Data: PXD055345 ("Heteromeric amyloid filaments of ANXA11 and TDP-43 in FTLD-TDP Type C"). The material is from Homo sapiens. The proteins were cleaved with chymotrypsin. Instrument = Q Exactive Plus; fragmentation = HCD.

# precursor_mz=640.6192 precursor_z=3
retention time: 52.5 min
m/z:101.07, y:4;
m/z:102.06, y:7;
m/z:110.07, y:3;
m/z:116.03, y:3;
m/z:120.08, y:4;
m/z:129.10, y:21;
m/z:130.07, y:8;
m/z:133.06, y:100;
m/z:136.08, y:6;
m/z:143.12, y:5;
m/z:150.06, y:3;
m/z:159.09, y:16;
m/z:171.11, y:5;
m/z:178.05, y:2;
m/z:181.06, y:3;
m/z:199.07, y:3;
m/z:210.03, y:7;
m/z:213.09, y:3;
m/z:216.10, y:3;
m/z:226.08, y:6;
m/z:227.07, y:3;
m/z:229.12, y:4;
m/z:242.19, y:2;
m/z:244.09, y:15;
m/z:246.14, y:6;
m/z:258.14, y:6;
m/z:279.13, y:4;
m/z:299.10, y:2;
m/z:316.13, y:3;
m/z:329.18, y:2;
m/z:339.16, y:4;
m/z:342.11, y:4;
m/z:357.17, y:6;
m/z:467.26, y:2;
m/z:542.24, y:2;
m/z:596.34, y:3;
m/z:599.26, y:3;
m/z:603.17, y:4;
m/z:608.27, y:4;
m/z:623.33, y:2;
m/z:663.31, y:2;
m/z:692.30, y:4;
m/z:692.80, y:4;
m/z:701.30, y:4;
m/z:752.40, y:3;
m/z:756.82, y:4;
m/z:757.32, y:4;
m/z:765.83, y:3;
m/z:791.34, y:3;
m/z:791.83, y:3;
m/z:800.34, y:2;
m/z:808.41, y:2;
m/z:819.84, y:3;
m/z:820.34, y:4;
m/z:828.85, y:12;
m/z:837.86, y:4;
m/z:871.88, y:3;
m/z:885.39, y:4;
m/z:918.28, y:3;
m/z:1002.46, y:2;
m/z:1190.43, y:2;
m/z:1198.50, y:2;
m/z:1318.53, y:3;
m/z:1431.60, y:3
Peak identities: 133.06 [y1 +N], 246.14 [y2 +L], 820.34 [y7], 244.09 [b2 +QD], 357.17 [b3 +I], 608.27 [b10^2+], 701.30 [b11^2+ +W], 765.83 [b12^2+ +E], 837.86 [b14^2+ +SG], 116.03 [y1-NH3], 229.12 [y2-NH3], 226.08 [b2-H2O], 227.07 [b2-NH3], 339.16 [b3-H2O], 467.26 [b4-H2O], 596.34 [b5-NH3], 808.41 [b7-NH3], 542.24 [b9-NH3^2+], 1198.50 [b10-NH3], 599.26 [b10-H2O^2+], 692.30 [b11-H2O^2+], 692.80 [b11-NH3^2+], 756.82 [b12-H2O^2+], 757.32 [b12-NH3^2+], 800.34 [b13-H2O^2+], 828.85 [b14-H2O^2+], 885.39 [b15-H2O^2+], 101.07 [a1], 216.10 [a2], 329.18 [a3], 143.12 [internal-GL-CO], 171.11 [internal-GL], 213.09 [internal-PD], 242.19 [internal-IK], 258.14 [internal-SGL], 316.13 [internal-WE], 603.17 [internal-PDC[Carbamidomethyl]DD], 102.06 [imm E], 159.09 [imm W]
Candidates:
* QDIKKPDC[Carbamidomethyl]DDWESGLN | 99%
Formula: C80H122N22O31S | Calculated monoisotopic mass: 1918.8367 Da | Precursor error: -0.5 ppm | Share of listed intensity explained: 73% | Cleavages seen: 8 of 15 | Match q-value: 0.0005 | Observed mass: 1918.836 Da | Peptide ends: one end was not made by the enzyme | Order not shown by the fragments: Q1-D2, K4-D9, S13-G14